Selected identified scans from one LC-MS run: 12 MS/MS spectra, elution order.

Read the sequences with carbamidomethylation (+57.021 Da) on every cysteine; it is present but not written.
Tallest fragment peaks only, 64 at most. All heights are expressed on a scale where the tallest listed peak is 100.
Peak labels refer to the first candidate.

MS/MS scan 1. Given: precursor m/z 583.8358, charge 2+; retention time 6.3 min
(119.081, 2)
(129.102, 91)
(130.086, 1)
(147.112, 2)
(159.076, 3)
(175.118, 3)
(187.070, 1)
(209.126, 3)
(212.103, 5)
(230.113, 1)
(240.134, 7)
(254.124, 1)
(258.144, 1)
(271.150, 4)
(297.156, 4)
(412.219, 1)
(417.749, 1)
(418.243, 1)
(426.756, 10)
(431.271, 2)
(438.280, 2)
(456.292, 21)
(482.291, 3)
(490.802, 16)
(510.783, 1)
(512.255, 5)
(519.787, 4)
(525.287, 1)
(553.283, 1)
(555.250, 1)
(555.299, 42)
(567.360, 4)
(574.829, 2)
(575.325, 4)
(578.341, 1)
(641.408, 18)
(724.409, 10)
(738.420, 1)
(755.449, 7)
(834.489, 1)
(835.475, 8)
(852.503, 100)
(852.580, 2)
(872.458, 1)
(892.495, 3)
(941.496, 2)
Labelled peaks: 129.10 (y1-H2O), 130.09 (y1-NH3), 147.11 (y1), 159.08 (a2), 187.07 (b2), 212.10 (internal-PN), 258.14 (y2-NH3), 297.16 (b3-H2O), 412.22 (b4), 418.24 (y7-NH3^2), 426.76 (y7^2), 431.27 (y3), 482.29 (y8-NH3^2), 490.80 (y8^2), 510.78 (b9^2), 574.83 (prec-H2O^2), 575.33 (prec-NH3^2), 578.34 (internal-PNPLR), 641.41 (y5), 738.42 (y6-NH3), 755.45 (y6), 835.48 (y7-NH3), 852.50 (y7), 892.50 (b8)
Ranking:
- GEKPNPLRQK - 99%
Precursor error: +0.2 ppm; Explained intensity: 71%; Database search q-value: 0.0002

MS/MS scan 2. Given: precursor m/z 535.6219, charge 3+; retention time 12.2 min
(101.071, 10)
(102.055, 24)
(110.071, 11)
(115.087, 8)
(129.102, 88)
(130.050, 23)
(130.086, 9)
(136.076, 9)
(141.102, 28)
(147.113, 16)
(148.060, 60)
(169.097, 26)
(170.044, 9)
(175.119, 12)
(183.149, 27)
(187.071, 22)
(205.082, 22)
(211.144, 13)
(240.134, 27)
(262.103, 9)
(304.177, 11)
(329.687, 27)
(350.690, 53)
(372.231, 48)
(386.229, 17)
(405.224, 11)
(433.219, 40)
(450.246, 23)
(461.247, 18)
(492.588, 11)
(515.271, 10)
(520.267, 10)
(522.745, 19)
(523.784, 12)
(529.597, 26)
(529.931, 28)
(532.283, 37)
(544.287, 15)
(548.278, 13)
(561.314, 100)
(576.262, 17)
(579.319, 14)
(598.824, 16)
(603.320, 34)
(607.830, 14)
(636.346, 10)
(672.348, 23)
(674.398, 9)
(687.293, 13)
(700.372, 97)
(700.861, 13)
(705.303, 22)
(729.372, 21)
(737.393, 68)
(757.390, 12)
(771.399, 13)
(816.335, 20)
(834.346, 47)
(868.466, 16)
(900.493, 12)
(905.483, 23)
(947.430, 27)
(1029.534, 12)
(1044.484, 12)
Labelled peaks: 101.07 (a2), 175.12 (y1), 240.13 (internal-APA), 350.69 (y8^2), 461.25 (y5), 532.28 (y6), 603.32 (y7), 700.37 (y8), 737.39 (b9), 868.47 (y10), 905.48 (b11)
Ranking:
- GAGTKGPPAPAPAASGAAR - 90%
Precursor error: +0.5 ppm; Explained intensity: 25%; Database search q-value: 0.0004

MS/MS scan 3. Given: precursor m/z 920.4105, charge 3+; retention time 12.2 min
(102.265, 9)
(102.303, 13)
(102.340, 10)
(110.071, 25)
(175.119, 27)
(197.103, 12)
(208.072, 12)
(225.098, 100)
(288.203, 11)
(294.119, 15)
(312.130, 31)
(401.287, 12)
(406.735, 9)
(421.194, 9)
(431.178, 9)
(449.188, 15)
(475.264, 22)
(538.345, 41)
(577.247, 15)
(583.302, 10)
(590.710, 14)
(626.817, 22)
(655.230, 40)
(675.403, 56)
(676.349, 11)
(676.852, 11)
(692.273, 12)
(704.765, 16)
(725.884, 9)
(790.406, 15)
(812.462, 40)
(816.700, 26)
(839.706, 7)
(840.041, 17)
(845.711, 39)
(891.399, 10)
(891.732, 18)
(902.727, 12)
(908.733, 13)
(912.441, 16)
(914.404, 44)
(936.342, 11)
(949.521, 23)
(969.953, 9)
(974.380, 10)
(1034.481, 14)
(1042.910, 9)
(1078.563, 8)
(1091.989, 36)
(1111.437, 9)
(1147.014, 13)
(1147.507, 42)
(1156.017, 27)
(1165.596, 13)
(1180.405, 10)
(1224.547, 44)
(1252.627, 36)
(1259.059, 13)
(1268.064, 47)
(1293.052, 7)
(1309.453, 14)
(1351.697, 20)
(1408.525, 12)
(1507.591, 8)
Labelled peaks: 110.07 (imm H), 175.12 (y1), 197.10 (a2), 225.10 (b2), 288.20 (y2), 294.12 (b3-H2O), 312.13 (b3), 401.29 (y3), 406.74 (y6^2), 421.19 (a4), 431.18 (b4-H2O), 449.19 (b4), 475.26 (y7^2), 538.35 (y4), 577.25 (b5), 583.30 (y9^2), 590.71 (b10^2), 626.82 (y10^2), 655.23 (b11^2), 675.40 (y5), 676.35 (y11^2), 676.85 (y11^2 13C), 692.27 (b6), 704.77 (b12^2), 725.88 (y12^2), 790.41 (y13^2), 812.46 (y6), 816.70 (y20^3), 845.71 (y21^3), 891.40 (y22^3), 891.73 (y22^3 13C), 912.44 (y15^2), 914.40 (prec-H2O^3), 936.34 (b8), 949.52 (y7), 969.95 (y16^2), 974.38 (b17^2), 1034.48 (y17^2), 1042.91 (b18^2), 1078.56 (y8), 1091.99 (y18^2), 1111.44 (b19^2), 1147.01 (y19-H2O^2), 1147.51 (y19-NH3^2), 1156.02 (y19^2), 1165.60 (y9), 1180.41 (b10), 1224.55 (y20^2), 1252.63 (y10), 1259.06 (y21-H2O^2), 1268.06 (y21^2), 1293.05 (b22^2), 1309.45 (b11), 1351.70 (y11), 1408.53 (b12), 1507.59 (b13)
Ranking:
- SHSHQDEDEDEVVSSEHHHHILR - 99%
Precursor error: +0.6 ppm; Explained intensity: 93%; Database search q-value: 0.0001

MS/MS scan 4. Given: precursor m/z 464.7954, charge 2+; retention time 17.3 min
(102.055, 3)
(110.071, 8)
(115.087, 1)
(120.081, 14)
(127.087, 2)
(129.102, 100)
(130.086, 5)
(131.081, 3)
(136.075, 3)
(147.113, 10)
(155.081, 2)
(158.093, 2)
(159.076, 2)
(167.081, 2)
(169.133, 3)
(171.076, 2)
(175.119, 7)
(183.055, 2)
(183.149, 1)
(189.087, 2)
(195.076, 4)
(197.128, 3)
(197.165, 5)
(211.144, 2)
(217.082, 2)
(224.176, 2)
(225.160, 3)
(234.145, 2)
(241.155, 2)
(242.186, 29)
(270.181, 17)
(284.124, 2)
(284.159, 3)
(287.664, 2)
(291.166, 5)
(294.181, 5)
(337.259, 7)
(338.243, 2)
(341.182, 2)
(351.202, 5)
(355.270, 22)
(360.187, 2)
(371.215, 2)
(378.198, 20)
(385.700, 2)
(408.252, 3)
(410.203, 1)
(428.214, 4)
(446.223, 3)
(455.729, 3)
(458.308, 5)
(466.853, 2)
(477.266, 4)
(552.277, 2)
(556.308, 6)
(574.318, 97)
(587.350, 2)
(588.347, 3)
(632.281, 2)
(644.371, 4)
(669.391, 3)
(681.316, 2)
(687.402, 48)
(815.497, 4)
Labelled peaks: 129.10 (y1-H2O), 130.09 (y1-NH3), 147.11 (y1), 169.13 (internal-PV-CO), 183.15 (internal-IP-CO), 197.13 (internal-PV), 211.14 (internal-IP), 224.18 (b2-H2O), 225.16 (b2-NH3), 234.15 (y2), 242.19 (b2), 284.16 (internal-PVS), 287.66 (y6^2), 291.17 (y3), 337.26 (b3-H2O), 338.24 (b3-NH3), 341.18 (internal-PVSG), 355.27 (b3), 360.19 (y4-H2O), 378.20 (y4), 408.25 (y8^2), 428.21 (internal-PVSGS), 477.27 (y5), 556.31 (y6-H2O), 574.32 (y6), 669.39 (y7-H2O), 687.40 (y7), 815.50 (y8)
Ranking:
- LKIPVSGSK - 99%
Precursor error: +1.0 ppm; Explained intensity: 75%; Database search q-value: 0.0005

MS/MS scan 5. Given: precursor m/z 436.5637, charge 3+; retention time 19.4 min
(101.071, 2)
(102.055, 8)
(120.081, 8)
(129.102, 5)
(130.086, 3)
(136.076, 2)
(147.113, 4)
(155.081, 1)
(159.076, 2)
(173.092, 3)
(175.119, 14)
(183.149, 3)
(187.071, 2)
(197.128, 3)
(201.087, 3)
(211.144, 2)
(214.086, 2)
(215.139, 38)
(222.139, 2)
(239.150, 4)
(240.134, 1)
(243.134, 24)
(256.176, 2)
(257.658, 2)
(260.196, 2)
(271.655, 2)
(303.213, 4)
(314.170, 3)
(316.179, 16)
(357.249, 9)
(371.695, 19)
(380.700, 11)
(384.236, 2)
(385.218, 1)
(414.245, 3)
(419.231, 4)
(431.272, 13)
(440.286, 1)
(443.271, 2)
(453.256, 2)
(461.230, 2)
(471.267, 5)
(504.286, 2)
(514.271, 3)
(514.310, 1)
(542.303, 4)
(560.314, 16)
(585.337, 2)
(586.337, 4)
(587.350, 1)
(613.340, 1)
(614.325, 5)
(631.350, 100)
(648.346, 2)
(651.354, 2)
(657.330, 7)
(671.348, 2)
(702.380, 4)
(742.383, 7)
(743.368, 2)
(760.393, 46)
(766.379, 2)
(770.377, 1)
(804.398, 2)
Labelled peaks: 101.07 (imm Q), 120.08 (b2-NH3^2), 129.10 (y1-H2O), 130.09 (y1-NH3), 147.11 (y1), 239.15 (b2-NH3), 256.18 (b2), 260.20 (y2), 271.66 (b5^2), 357.25 (y3), 384.24 (b3), 440.29 (y4-CH4SO), 443.27 (a4), 453.26 (b4-H2O), 471.27 (b4), 504.29 (y4), 514.31 (a5), 542.30 (b5), 587.35 (y5-CH4SO), 651.35 (y5), 657.33 (b6), 702.38 (y6-CH4SO), 766.38 (y6), 804.40 (b7)
Ranking:
- VRQSADFM[Oxidation]PLK - 90%
Precursor error: -0.8 ppm; Explained intensity: 17%; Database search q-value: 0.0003

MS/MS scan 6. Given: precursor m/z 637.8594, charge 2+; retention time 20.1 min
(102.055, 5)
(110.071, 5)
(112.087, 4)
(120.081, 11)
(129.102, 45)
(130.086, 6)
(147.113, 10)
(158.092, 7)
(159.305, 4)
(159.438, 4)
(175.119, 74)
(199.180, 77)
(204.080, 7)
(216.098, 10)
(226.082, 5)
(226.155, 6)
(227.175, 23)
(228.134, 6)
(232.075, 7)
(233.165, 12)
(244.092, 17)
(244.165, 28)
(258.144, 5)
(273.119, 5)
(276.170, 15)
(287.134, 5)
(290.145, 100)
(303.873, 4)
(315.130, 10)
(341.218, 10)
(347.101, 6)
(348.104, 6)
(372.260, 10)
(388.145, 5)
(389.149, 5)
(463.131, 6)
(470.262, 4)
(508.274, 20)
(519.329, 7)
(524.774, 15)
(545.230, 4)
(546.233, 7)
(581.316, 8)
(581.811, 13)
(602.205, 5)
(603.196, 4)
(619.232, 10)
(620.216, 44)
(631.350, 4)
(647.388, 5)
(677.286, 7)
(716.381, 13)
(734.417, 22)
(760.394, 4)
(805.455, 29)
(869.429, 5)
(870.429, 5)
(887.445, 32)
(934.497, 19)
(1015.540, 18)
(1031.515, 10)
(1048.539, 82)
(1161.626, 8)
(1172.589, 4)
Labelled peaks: 102.06 (imm E), 120.08 (imm F), 129.10 (y1-H2O), 130.09 (y1-NH3), 147.11 (y1), 199.18 (a2), 226.16 (y2-H2O), 227.18 (b2), 244.17 (y2), 287.13 (internal-ASQ), 315.13 (internal-NEA), 341.22 (b3), 372.26 (y3), 470.26 (b4), 519.33 (y4), 524.77 (y9^2), 581.32 (y10^2), 647.39 (y5), 734.42 (y6), 805.46 (y7), 934.50 (y8), 1031.52 (y9-NH3), 1048.54 (y9), 1161.63 (y10)
Ranking:
- IINEASQFKPK - 99%
Precursor error: +0.9 ppm; Explained intensity: 47%; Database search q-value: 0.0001

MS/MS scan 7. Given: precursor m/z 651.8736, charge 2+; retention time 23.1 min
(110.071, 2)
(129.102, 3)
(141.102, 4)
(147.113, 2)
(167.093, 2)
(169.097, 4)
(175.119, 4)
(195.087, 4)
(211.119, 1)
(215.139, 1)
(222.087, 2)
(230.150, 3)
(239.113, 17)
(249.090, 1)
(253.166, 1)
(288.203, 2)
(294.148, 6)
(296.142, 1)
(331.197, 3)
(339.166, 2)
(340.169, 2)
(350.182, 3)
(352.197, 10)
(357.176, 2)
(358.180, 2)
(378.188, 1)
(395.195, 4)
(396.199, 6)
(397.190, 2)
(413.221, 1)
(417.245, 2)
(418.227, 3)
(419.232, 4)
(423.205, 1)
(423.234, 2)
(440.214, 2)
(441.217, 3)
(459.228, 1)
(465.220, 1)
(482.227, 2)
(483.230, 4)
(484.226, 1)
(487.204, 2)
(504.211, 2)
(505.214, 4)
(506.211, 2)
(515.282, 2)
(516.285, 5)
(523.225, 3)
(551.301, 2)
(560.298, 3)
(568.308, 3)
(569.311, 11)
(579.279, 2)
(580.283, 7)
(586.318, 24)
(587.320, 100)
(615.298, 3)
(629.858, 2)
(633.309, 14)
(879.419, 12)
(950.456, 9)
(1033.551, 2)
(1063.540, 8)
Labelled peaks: 175.12 (y1), 253.17 (b2-NH3), 288.20 (y2), 417.25 (y7^2), 586.32 (y10-H2O^2), 1033.55 (y9)
Ranking:
- LREALTETTLR - 90%
Precursor error: +1.8 ppm; Explained intensity: 10%; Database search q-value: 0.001
Looks chimeric with: THLAPYSDELR, charge 2, m/z 651.33; its peaks: 239.11 (b2), 352.20 (b3), 423.23 (b4), 879.42 (y7), 950.46 (y8), 1063.54 (y9)

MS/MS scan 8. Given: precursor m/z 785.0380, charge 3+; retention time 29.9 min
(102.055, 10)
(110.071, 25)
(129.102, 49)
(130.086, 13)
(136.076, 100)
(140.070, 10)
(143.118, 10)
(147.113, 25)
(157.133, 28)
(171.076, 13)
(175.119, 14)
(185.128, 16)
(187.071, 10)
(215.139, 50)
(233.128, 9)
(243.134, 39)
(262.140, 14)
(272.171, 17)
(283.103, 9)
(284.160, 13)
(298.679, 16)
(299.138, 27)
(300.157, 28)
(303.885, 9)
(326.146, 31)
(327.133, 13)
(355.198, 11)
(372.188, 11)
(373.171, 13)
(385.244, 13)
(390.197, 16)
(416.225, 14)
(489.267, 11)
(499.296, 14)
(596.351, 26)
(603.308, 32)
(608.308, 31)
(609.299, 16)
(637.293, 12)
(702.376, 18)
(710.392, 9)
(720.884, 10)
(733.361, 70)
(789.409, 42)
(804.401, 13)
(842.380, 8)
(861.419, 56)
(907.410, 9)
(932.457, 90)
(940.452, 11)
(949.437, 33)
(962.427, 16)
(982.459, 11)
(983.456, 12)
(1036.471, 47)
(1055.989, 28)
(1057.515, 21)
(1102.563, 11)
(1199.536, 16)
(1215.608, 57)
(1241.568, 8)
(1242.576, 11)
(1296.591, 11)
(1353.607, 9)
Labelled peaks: 102.06 (imm E), 129.10 (y1-H2O), 130.09 (y1-NH3), 136.08 (imm Y), 147.11 (y1), 187.07 (internal-EG), 215.14 (a2), 243.13 (b2), 262.14 (y2), 300.16 (b3), 372.19 (y3-H2O), 373.17 (y3-NH3), 390.20 (y3), 489.27 (y4), 603.31 (y5), 702.38 (y6), 789.41 (y7), 842.38 (y15^2), 949.44 (y8), 962.43 (y17-NH3^2), 982.46 (b18^2), 1036.47 (y9), 1055.99 (y19^2), 1057.52 (b10), 1199.54 (y10), 1296.59 (y11), 1353.61 (y12)
Ranking:
- LEGLQEKDSGPYSCSVNVQDK - 99%
Precursor error: +0.8 ppm; Explained intensity: 47%; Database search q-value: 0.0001

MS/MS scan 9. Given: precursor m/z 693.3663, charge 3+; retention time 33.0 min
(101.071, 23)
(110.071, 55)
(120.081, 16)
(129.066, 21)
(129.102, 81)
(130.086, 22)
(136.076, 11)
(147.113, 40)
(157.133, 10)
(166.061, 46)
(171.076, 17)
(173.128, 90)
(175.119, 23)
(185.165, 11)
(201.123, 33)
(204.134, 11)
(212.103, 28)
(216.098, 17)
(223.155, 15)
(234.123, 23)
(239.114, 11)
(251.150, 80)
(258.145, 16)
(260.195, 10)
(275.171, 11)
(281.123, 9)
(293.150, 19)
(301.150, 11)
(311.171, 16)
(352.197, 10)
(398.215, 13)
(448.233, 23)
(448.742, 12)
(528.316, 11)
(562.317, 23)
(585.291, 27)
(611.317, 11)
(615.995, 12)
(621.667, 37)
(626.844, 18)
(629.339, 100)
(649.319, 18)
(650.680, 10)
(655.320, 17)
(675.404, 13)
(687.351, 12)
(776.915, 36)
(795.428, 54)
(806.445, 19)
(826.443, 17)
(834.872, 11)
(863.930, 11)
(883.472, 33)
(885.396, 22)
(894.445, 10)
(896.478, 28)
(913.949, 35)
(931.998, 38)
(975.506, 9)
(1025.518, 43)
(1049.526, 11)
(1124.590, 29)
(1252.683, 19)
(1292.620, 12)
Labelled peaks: 101.07 (a2), 110.07 (imm H), 129.07 (b2), 175.12 (y1), 216.10 (b3), 293.15 (y5^2), 301.15 (internal-NVS), 311.17 (internal-PNV), 398.22 (y7^2), 448.23 (y4), 448.74 (y8^2), 585.29 (y5), 611.32 (internal-PNVSNV), 621.67 (y17^3), 626.84 (y11^2), 650.68 (y18^3), 776.92 (y14^2), 795.43 (y7), 826.44 (y15^2), 883.47 (y16^2), 896.48 (y8), 932.00 (y17^2), 975.51 (y18^2), 1025.52 (y9), 1124.59 (y10), 1252.68 (y11)
Ranking:
- GASPNVSNVKVETPLHMAAR - 99%
Precursor error: +1.5 ppm; Explained intensity: 41%; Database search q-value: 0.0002
Looks chimeric with: IHTTGFKDQNEMLSSLQK, charge 3, m/z 693.02; its peaks: 147.11 (y1), 251.15 (b2), 275.17 (y2), 352.20 (b3), 562.32 (y5), 675.40 (y6), 806.45 (y7), 1049.53 (y9), 1292.62 (y11)

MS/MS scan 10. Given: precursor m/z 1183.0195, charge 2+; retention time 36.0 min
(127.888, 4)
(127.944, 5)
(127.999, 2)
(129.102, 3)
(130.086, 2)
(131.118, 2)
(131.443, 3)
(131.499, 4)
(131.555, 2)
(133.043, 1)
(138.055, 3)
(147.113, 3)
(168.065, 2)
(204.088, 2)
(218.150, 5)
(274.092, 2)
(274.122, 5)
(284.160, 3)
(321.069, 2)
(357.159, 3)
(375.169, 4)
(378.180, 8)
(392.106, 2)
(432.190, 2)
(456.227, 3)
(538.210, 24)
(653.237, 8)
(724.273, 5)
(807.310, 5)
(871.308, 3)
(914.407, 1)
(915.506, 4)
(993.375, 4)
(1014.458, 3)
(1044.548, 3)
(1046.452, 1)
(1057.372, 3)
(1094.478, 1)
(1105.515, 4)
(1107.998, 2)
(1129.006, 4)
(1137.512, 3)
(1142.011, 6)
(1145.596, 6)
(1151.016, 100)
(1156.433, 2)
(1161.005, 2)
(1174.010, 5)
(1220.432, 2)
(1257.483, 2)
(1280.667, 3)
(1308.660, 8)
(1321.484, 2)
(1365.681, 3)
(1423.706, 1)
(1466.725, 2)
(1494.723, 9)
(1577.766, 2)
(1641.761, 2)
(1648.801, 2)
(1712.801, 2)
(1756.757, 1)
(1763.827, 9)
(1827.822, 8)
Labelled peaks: 129.10 (y1-H2O), 130.09 (y1-NH3), 133.04 (imm C(cam)), 147.11 (y1), 218.15 (y2), 274.12 (b2), 357.16 (b3-H2O), 375.17 (b3), 378.18 (y3), 392.11 (internal-CCA), 432.19 (internal-CTVA), 456.23 (b4-H2O), 538.21 (y4), 653.24 (y5), 724.27 (y6), 807.31 (y7-CH4SO), 871.31 (y7), 914.41 (b16^2), 915.51 (b8), 993.38 (y9-CH4SO), 1014.46 (y18-CH4SO^2), 1044.55 (b9), 1046.45 (y18^2), 1057.37 (y9), 1145.60 (b10), 1151.02 (prec-CH4SO^2), 1156.43 (y10-CH4SO), 1174.01 (prec-H2O^2), 1220.43 (y10), 1257.48 (y11-CH4SO), 1280.67 (a11), 1308.66 (b11), 1321.48 (y11), 1365.68 (b12), 1466.73 (a13), 1494.72 (b13), 1577.77 (b14-CH4SO), 1641.76 (b14), 1648.80 (b15-CH4SO), 1712.80 (b15), 1756.76 (y15-CH4SO), 1763.83 (b16-CH4SO), 1827.82 (b16)
Ranking:
- LCTVATLRETYGEM[Oxidation]ADCCAK - 99%
Precursor error: +1.1 ppm; Explained intensity: 83%; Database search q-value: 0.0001

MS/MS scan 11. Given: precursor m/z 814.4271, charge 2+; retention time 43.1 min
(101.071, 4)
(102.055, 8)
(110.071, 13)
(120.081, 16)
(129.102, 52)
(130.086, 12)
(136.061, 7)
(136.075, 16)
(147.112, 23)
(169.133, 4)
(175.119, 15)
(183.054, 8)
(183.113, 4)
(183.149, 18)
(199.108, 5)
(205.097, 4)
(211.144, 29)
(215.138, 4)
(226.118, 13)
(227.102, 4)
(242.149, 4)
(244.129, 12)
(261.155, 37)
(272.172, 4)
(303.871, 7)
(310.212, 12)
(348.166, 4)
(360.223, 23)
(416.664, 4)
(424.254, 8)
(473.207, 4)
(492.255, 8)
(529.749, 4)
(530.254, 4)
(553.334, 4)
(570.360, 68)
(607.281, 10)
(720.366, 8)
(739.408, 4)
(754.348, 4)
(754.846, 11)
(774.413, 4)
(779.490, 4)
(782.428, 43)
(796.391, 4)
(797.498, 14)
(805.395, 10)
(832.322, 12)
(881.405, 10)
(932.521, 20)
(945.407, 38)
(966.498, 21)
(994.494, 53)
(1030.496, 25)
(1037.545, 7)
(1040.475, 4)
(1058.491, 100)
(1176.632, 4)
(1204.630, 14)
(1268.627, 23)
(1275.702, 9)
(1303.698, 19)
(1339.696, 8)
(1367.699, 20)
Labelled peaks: 102.06 (imm E), 129.10 (y1-H2O), 130.09 (y1-NH3), 147.11 (y1), 183.15 (internal-IP-CO), 211.14 (internal-IP), 244.13 (y2-NH3), 261.16 (y2), 310.21 (internal-PLV), 360.22 (y3), 416.66 (b7^2), 424.25 (internal-PLVN), 473.21 (b8^2), 529.75 (b9^2), 530.25 (b9^2 13C), 553.33 (y5-NH3), 570.36 (y5), 782.43 (prec-CH4SO^2), 832.32 (b7), 881.41 (b8-CH4SO), 945.41 (b8), 994.49 (b9-CH4SO), 1030.50 (a9), 1040.48 (b9-H2O), 1058.49 (b9), 1204.63 (b11-CH4SO), 1268.63 (b11), 1303.70 (b12-CH4SO), 1339.70 (a12), 1367.70 (b12)
Ranking:
- [Acetyl]-GNRGM[Oxidation]EELIPLVNK - 90%
Precursor error: -0.2 ppm; Explained intensity: 72%; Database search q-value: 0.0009

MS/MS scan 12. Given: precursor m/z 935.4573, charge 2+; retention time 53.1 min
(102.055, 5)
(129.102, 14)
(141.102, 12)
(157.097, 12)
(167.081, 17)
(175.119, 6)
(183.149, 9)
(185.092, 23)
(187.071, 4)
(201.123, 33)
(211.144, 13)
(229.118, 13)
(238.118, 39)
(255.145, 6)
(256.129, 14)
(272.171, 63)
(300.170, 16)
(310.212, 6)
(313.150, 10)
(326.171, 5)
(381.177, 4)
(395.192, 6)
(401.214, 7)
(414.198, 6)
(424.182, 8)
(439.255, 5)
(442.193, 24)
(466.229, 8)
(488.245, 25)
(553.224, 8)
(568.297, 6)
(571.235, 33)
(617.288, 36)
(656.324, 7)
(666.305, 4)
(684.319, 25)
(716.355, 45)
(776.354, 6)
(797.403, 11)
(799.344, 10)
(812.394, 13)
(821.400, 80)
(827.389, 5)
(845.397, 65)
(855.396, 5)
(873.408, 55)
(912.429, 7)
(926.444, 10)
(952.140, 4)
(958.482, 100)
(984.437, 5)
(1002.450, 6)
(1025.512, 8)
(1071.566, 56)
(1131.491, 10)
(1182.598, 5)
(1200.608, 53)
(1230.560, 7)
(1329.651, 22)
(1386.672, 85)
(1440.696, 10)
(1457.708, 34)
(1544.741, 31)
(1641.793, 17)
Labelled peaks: 102.06 (imm E), 157.10 (internal-PS-CO), 167.08 (internal-PS-H2O), 175.12 (y1), 183.15 (internal-LP-CO), 185.09 (internal-PS), 187.07 (internal-GE), 201.12 (a2), 211.14 (internal-LP), 229.12 (b2), 238.12 (internal-PSA-H2O), 255.15 (y2-NH3), 256.13 (internal-PSA), 272.17 (y2), 313.15 (internal-PSAG), 326.17 (b3), 395.19 (b4-H2O), 401.21 (y3), 442.19 (internal-PSAGE), 466.23 (b5-H2O), 488.25 (y4), 571.24 (internal-PSAGEE), 617.29 (y5), 656.32 (y11-H2O^2), 716.36 (y6), 799.34 (b8), 812.39 (y15-H2O^2), 821.40 (y15^2), 827.39 (y7-H2O), 845.40 (y7), 912.43 (b9), 926.44 (prec-H2O^2), 958.48 (y8), 1025.51 (b10), 1071.57 (y9), 1182.60 (y10-H2O), 1200.61 (y10), 1329.65 (y11), 1386.67 (y12), 1457.71 (y13), 1544.74 (y14), 1641.79 (y15)
Ranking:
- DLPSAGEEILEVESEPR - 99%
Precursor error: -0.2 ppm; Explained intensity: 82%; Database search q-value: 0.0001

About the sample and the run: Sampled organism(s): Homo sapiens. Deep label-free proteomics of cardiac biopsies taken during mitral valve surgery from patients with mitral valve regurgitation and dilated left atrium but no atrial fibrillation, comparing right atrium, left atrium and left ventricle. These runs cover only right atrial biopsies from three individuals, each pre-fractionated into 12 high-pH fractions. Sample details: material: right atrium biopsy; clinical group: mitral valve regurgitation; fraction: 10. The protease here was trypsin. Instrument and fragmentation method: Q Exactive, HCD.